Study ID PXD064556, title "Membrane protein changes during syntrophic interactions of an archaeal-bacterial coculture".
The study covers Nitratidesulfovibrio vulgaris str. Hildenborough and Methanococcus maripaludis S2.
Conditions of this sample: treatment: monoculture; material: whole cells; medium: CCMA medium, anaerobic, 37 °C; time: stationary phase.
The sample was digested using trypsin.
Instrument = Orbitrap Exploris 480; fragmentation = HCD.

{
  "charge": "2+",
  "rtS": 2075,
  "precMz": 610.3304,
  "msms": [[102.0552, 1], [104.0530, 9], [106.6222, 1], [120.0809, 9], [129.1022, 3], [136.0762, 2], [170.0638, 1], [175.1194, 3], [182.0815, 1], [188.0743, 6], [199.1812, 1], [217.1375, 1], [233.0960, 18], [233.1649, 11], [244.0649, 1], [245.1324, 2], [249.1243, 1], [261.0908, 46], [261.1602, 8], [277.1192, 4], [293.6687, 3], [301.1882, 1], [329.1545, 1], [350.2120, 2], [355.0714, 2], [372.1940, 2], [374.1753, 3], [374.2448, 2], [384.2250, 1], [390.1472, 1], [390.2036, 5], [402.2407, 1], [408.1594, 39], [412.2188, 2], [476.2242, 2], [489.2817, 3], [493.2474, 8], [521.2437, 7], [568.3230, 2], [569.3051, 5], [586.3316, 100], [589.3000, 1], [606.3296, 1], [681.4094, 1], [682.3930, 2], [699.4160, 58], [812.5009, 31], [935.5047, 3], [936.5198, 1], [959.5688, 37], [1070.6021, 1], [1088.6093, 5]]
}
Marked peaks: {"y1": 175.1194, "y4": 489.2817, "y5": 586.3316, "y5²⁺": 293.6687, "y6": 699.4160, "y6²⁺": 350.2120, "y7": 812.5009, "y8": 959.5688, "y9": 1088.6093, "b2": 261.0908, "b3": 408.1594, "b4": 521.2437, "y5-H2O": 568.3230, "y5-NH3": 569.3051, "y6-H2O": 681.4094, "y6-NH3": 682.3930, "y9-H2O": 1070.6021, "b3-H2O": 390.1472, "a2": 233.0960, "a4": 493.2474, "FI-CO internal": 233.1649, "EF-CO internal": 249.1243, "FI internal": 261.1602, "EF internal": 277.1192, "EFI-H2O internal": 372.1940, "FIL internal": 374.2448, "EFI internal": 390.2036, "LPSN internal": 412.2188, "imm(E)": 102.0552, "imm(M)": 104.0530, "imm(F)": 120.0809}
What it could be:
  MEFILPSNIR, probability 99%
Theoretical neutral mass: 1218.6431 Da
Matched intensity: 92%
Bond coverage: 7 of 9
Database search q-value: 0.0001
Protein match: Uncharacterized protein (MMP0182, Q6M0T6)
Protein's organism: Methanococcus maripaludis
Order not shown by the fragments: S7-I9